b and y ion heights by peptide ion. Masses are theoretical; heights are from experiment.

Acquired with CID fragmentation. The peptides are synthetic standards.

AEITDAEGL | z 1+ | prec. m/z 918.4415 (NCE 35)
- 314.171 ... 3% "b3"
- 389.203 ... 4% "y4"
- 415.219 ... 2% "b4"
- 504.230 ... 3% "y5"
- 530.246 ... 14% "b5"
- 601.283 ... 25% "b6"
- 605.278 ... 14% "y6"
- 718.362 ... 12% "y7"
- 730.325 ... 100% "b7"
- 787.347 ... 47% "b8"

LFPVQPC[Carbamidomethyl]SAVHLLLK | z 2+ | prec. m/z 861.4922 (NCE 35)
- 373.281 ... 2% "y3"
- 457.281 ... 1% "b4"
- 486.365 ... 1% "y4"
- 569.326 ... 1% "y10²⁺"
- 585.340 ... 8% "b5"
- 623.424 ... 3% "y5"
- 633.355 ... 6% "y11²⁺"
- 675.355 ... 1% "b12²⁺"
- 722.492 ... 6% "y6"
- 731.416 ... 89% "y13²⁺"
- 731.897 ... 100% "b13²⁺"
- 793.529 ... 2% "y7"
- 804.950 ... 7% "y14²⁺"
- 880.561 ... 1% "y8"
- 1040.592 ... 1% "y9"
- 1099.560 ... 1% "b10"
- 1137.645 ... 69% "y10"
- 1265.703 ... 6% "y11"
- 1349.703 ... 1% "b12"
- 1364.772 ... 2% "y12"
- 1461.825 ... 4% "y13"
- 1462.787 ... 4% "b13"

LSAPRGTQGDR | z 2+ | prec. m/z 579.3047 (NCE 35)
- 175.119 ... 22% "y1"
- 201.123 ... 2% "b2"
- 272.160 ... 6% "b3"
- 290.146 ... 2% "y2"
- 347.167 ... 4% "y3"
- 443.728 ... 22% "y8²⁺"
- 475.226 ... 6% "y4"
- 479.247 ... 4% "y9²⁺"
- 492.249 ... 7% "b10²⁺"
- 522.763 ... 6% "y10²⁺"
- 525.314 ... 65% "b5"
- 633.295 ... 17% "y6"
- 683.383 ... 2% "b7"
- 811.442 ... 6% "b8"
- 868.464 ... 4% "b9"
- 886.449 ... 9% "y8"
- 983.490 ... 100% "b10"

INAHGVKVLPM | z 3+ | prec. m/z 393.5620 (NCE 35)
- 150.058 ... 8% "y1"
- 218.619 ... 3% "b4²⁺"
- 228.134 ... 6% "b2"
- 247.111 ... 20% "y2"
- 294.183 ... 2% "y5²⁺"
- 296.664 ... 1% "b6²⁺"
- 343.717 ... 36% "y6²⁺"
- 360.195 ... 1% "y3"
- 372.228 ... 70% "y7²⁺"
- 410.245 ... 2% "b8²⁺"
- 440.757 ... 8% "y8²⁺"
- 459.264 ... 100% "y4"
- 466.787 ... 22% "b9²⁺"
- 476.276 ... 36% "y9²⁺"
- 515.314 ... 48% "b10²⁺"
- 533.297 ... 92% "y10²⁺"
- 592.320 ... 4% "b6"
- 743.448 ... 1% "y7"
- 819.484 ... 3% "b8"

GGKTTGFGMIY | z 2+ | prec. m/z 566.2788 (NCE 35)
- 182.081 ... 19% "y1"
- 243.145 ... 7% "b3"
- 295.165 ... 26% "y2"
- 344.193 ... 3% "b4"
- 419.200 ... 9% "b9²⁺"
- 426.206 ... 3% "y3"
- 445.241 ... 16% "b5"
- 475.742 ... 78% "b10²⁺"
- 483.227 ... 15% "y4"
- 502.262 ... 7% "b6"
- 509.257 ... 4% "y9²⁺"
- 537.768 ... 5% "y10²⁺"
- 630.296 ... 5% "y5"
- 649.330 ... 34% "b7"
- 687.317 ... 16% "y6"
- 706.352 ... 7% "b8"
- 788.365 ... 6% "y7"
- 837.392 ... 63% "b9"
- 889.412 ... 8% "y8"
- 950.476 ... 100% "b10"